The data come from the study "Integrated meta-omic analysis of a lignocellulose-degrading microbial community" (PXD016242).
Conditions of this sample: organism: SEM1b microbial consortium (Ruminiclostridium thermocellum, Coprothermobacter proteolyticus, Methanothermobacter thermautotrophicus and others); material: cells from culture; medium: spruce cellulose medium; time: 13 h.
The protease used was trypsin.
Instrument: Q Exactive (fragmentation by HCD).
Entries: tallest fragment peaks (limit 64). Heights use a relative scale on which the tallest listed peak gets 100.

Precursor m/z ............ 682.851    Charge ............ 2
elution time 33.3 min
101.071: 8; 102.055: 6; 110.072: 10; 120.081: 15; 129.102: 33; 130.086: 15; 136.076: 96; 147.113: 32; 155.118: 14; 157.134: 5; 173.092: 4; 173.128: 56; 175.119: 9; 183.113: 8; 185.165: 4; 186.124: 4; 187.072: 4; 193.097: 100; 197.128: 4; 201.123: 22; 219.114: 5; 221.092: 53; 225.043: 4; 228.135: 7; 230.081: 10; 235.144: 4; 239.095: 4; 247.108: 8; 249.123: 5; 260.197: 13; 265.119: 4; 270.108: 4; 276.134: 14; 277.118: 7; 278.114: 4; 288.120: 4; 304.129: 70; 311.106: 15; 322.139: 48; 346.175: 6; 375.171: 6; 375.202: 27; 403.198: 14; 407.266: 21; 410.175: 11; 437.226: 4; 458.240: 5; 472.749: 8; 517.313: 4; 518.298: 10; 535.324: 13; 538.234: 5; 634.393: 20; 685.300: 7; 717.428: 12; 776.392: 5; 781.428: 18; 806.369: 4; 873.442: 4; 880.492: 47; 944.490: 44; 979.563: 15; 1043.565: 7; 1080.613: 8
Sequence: GYTVYM(ox)VQFLK
Match confidence: 99%
Next best: none found
Modifications: oxidation on M6; Chemical formula: C65H97N13O17S; Monoisotopic mass: 1363.6846 Da; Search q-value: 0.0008; Protein's organism: Acetivibrio thermocellus; Observed mass: 1363.687 Da
Interpreted peaks: 101.07 (Imm-Q), 120.08 (Imm-F), 129.10 (y1-H2O), 130.09 (y1-NH3), 136.08 (Imm-Y), 147.11 (y1), 173.13 (int. TV-CO), 183.11 (int. TV-H2O), 193.10 (a2), 201.12 (int. TV), 221.09 (b2), 228.14 (int. VQ), 247.11 (int. YT-H2O), 260.20 (y2), 265.12 (int. YT), 276.13 (int. QF), 304.13 (b3-H2O), 311.11 (int. YM(ox)), 322.14 (b3), 375.17 (int. M(ox)VQ), 375.20 (int. VQF), 403.20 (b4-H2O), 407.27 (y3), 410.18 (int. VYM(ox)), 472.75 (y7(2+)), 517.31 (y4-H2O), 518.30 (y4-NH3), 535.32 (y4), 538.23 (int. YM(ox)VQ), 634.39 (y5), 717.43 (y6-CH4SO), 781.43 (y6), 880.49 (y7-CH4SO), 944.49 (y7), 979.56 (y8-CH4SO), 1043.57 (y8), 1080.61 (y9-CH4SO)